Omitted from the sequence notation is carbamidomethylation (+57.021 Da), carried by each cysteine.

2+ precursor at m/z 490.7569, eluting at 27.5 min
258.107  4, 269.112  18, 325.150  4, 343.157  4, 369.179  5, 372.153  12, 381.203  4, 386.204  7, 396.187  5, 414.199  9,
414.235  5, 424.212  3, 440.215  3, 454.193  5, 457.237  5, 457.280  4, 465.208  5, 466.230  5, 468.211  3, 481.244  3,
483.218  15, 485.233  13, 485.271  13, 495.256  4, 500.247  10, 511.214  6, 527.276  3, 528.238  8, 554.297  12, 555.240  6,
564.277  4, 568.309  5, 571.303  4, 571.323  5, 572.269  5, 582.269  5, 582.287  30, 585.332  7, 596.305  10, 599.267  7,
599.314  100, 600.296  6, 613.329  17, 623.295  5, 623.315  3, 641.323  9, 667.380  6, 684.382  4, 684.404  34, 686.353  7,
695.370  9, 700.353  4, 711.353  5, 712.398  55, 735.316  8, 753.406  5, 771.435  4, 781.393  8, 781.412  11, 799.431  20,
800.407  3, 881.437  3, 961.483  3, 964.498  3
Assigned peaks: 258.107 [int. GEA] | 269.112 [y2] | 372.153 [int. GEAN] | 386.204 [int. KGEA] | 414.235 [b4] | 485.271 [b5] | 571.323 [a6] | 582.287 [b6-NH3] | 599.314 [b6] | 684.404 [a7] | 695.370 [b7-NH3] | 712.398 [b7] | 771.435 [a8] | 781.412 [b8-H2O] | 799.431 [b8] | 881.437 [y8]
Peptide call: VKGEANISY (very strong)
Chemical formula: C43H69N11O15
Intensity explained: 53%
Bond coverage: 6 of 8
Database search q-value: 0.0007

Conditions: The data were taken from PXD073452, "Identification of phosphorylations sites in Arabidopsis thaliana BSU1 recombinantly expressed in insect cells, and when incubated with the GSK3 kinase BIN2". The sample is from Arabidopsis thaliana. Digestion protease: chymotrypsin.